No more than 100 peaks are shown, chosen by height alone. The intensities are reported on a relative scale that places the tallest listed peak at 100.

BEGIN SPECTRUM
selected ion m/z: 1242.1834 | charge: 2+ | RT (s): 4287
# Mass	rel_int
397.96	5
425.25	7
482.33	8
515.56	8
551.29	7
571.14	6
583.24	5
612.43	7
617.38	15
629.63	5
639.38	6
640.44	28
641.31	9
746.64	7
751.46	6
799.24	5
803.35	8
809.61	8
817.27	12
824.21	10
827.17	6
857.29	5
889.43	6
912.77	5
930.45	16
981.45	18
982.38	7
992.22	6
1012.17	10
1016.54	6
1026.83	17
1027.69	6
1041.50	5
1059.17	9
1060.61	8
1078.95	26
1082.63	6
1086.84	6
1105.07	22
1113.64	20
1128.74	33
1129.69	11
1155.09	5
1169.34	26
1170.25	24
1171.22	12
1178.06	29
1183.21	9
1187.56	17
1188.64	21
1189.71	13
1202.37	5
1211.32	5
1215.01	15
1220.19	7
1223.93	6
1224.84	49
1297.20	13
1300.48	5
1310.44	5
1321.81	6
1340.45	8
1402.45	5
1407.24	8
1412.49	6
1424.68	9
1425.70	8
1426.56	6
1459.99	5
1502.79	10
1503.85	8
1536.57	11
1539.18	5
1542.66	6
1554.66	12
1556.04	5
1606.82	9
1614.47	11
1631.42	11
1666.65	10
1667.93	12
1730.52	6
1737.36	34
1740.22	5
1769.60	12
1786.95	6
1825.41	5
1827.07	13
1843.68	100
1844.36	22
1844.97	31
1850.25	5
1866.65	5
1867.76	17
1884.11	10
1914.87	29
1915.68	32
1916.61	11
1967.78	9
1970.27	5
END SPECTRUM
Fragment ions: 1843.68 is y16, 1128.74 is y20^2, 1915.68 is y17 13C, 1914.87 is y17, 1178.06 is y21^2, 640.44 is b6, 1078.95 is y19^2, 1105.07 is b20^2, 981.45 is b9, 1187.56 is y10, 930.45 is y8, 617.38 is y5, 817.27 is y7, 1666.65 is b15, 1502.79 is y13, 641.31 is b6 13C, 1967.78 is b18, 1424.68 is b13, 1425.70 is b13 13C, 1503.85 is y13 13C, 612.43 is a6, 982.38 is b9 13C, 551.29 is b5-H2O, 1082.63 is b10, 1041.50 is y9-H2O, 799.24 is y7-H2O
Proposed sequence: KVVLEAPDETTLKELAETLQQK
Assignment confidence: 90%
Mods: none
Calculated mass: 2482.3530 Da
Mass error: -0.3 ppm
Share of listed intensity explained: 39%
Protein: Putative peptidyl-tRNA hydrolase PTRHD1 (PTRHD1, Q6GMV3)
Species: Homo sapiens
Neutral mass: 2482.352 Da
Stretches of unproven order: L4-E5, P7-E9, T11-L12, A16-E17, L19-Q20, Q21-K22

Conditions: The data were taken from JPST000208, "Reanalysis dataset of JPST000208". The analysed material came from Homo sapiens. SILAC-labelled cell lysates (SW480 light, SW620 heavy) mixed, digested, separated by strong cation exchange fractionation followed by reversed-phase nanoLC-MS/MS with CID on an LTQ Orbitrap Velos. Experimental condition: material: cultured cells; health: colorectal cancer; mixed cell lines: SW480 (non-metastatic) and SW620 (metastatic). The proteins were cleaved with trypsin. Acquisition instrument: LTQ Orbitrap Velos. MS2 resolution: low (0.5 m/z tolerance).